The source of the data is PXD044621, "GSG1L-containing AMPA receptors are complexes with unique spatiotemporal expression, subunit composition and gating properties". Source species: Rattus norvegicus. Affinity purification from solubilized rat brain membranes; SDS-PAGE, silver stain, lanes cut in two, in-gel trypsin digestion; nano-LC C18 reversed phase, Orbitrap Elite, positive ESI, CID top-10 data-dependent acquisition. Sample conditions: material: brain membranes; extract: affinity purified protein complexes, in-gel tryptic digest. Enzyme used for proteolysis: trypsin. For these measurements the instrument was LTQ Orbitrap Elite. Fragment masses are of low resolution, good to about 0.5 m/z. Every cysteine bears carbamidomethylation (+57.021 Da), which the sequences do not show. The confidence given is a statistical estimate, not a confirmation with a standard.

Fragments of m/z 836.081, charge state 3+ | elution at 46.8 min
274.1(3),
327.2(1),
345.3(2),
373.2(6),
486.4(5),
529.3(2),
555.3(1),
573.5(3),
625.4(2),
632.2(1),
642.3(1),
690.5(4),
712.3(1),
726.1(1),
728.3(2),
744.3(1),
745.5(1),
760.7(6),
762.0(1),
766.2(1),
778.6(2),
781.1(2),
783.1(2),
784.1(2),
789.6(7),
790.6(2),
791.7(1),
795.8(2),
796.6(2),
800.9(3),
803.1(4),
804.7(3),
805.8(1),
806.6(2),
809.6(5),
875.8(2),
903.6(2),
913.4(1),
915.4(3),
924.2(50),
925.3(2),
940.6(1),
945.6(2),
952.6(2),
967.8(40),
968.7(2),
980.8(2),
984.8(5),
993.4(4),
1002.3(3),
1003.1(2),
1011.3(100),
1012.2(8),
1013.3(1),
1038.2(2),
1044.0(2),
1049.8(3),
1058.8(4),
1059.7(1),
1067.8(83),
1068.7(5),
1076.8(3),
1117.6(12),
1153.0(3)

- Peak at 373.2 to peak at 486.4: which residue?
  It works out to 113.2, which fits leucine or isoleucine (L/I) (residue mass 113.1).

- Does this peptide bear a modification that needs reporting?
  Modifications to report: none.

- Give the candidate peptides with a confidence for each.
  SDAVISSPDDTRADSSLVNQTISK
Certainty: 0.99

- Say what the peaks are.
  y19++ 1011.3, y20++ 1067.8, y17++ 924.2, y18++ 967.8, y21++ 1117.6, y7 789.6, b4 373.2, y14++ 760.7, b5 486.4, b16++ 803.1, y6 690.5, y19-H2O++ 1002.3, b3 274.1, y10 1076.8, y22++ 1153.0, b6 573.5, y16++ 875.8, y7 isotope 790.6

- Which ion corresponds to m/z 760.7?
  What appears at m/z 760.7 is y14++, namely the last 14 residues (TRADSSLVNQTISK), charge 2+.

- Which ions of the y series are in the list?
  y6, y7, y10, y14, y16, y17, y18, y19, y20, y21 and y22.